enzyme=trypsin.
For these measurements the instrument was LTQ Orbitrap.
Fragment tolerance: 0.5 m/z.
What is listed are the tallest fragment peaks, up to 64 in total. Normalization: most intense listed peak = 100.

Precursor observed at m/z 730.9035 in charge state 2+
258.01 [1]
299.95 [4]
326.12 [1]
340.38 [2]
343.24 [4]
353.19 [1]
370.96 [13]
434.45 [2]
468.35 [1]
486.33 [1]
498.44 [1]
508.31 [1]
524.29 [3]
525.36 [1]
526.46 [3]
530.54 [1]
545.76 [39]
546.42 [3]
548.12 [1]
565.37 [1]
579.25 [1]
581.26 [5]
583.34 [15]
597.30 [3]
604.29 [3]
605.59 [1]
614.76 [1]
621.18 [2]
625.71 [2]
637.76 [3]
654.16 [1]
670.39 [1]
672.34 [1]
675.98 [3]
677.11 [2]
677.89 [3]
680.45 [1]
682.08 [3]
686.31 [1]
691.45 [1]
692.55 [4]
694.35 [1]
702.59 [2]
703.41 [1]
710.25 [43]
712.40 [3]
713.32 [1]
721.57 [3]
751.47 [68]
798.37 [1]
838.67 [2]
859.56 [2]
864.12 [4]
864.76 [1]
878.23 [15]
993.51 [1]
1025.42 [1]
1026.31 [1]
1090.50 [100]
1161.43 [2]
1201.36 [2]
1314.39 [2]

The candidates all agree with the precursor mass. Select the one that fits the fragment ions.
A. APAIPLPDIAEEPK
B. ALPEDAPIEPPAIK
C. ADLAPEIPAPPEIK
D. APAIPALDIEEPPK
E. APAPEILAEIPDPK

Chosen: C (ADLAPEIPAPPEIK).

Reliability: very high
Identified fragments:
b3 299.95
a4 343.24
b4 370.96
y10^2 545.76
y11^2 581.26
y5 583.34
b6 597.30
y12^2 637.76
b7 710.25
y7 751.47
b9 878.23
y10 1090.50
y11 1161.43
b12 1201.36